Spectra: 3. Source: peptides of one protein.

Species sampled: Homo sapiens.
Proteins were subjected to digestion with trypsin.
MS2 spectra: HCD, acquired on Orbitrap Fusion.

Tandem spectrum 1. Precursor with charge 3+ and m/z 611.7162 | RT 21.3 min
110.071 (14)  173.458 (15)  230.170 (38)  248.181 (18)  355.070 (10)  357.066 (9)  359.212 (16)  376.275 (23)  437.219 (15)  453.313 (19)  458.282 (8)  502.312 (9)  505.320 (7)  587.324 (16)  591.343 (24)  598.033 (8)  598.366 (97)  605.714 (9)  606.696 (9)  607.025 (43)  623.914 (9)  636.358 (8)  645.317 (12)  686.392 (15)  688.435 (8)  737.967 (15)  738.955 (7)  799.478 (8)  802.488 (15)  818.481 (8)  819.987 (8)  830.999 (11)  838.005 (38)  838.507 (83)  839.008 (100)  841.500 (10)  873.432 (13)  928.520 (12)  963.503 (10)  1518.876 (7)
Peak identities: 376.275 [y1 +K[+229.1629]]; 453.313 [y4++ +ATK[+229.1629]]; 623.914 [y7++ +VIE]; 688.435 [y8++ +E]; 737.967 [y9++ +V]; 359.212 [b1 +[+229.1629]-E]; 458.282 [b2 +V]; 587.324 [b3 +E]; 686.392 [b4 +V]; 799.478 [b5 +I]; 928.520 [b6 +E]; 605.714 [parent-H2O+++]; 230.170 [whole tag]
Shortlist:
* [+229.1629]-EVEVIEATK[+229.1629]K[+229.1629] (confident, 99%)

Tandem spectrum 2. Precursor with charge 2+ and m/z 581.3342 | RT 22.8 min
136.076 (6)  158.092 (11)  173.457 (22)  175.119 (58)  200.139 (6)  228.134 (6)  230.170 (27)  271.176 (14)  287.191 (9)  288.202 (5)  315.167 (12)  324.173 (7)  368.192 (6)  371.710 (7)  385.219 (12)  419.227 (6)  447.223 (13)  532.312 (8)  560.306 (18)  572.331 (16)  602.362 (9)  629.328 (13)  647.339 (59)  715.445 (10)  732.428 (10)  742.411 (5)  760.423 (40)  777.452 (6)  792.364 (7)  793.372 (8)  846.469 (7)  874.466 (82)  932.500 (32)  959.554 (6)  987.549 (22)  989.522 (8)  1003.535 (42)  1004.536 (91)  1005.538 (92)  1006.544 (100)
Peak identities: 175.119 [y1 +R]; 288.202 [y2 +L]; 602.362 [y5 +SLN]; 715.445 [y6 +L]; 287.191 [b1 +[+229.1629]-G]; 447.223 [b2 +C[+57.0215]]; 560.306 [b3 +L]; 647.339 [b4 +S]; 760.423 [b5 +L]; 874.466 [b6 +N]; 987.549 [b7 +L]; 158.092 [y1-NH3]; 271.176 [y2-NH3]; 385.219 [y3-NH3]; 629.328 [b4-H2O]; 742.411 [b5-H2O]; 419.227 [a2]; 532.312 [a3]; 732.428 [a5]; 846.469 [a6]; 959.554 [a7]; 572.331 [parent-H2O++]; 200.139 [int LN-CO]; 228.134 [int LN]; 315.167 [int SLN]; 230.170 [whole tag]
Shortlist:
* [+229.1629]-GC[+57.0215]LSLNLR (confident, 99%)

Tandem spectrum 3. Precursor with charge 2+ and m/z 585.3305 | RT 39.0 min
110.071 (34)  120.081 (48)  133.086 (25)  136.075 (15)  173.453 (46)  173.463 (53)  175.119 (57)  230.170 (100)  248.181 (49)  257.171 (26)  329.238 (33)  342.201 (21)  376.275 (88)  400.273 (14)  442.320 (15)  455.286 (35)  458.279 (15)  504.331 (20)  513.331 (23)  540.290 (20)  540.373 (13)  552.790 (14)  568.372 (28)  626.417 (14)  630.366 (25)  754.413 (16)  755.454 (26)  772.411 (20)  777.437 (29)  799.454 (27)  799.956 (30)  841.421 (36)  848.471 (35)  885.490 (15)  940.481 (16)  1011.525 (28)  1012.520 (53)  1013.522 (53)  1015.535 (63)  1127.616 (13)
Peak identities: 175.119 [y1 +R]; 540.290 [y4 +FAF]; 841.421 [y7 +ATE]; 329.238 [b1 +[+229.1629]-V]; 400.273 [b2 +A]; 630.366 [b4 +TE]; 777.437 [b5 +F]; 848.471 [b6 +A]; 120.081 [Imm-F]; 230.170 [whole tag]
Shortlist:
* [+229.1629]-VATEFAFR (confident, 99%)

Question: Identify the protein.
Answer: Tektin-2 (TEKT2, Q9UIF3).

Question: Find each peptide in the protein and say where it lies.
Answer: EVEVIEATKK (140-149), GCLSLNLR (188-195), VATEFAFR (259-266).

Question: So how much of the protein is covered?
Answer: 26 of its 430 residues (6%).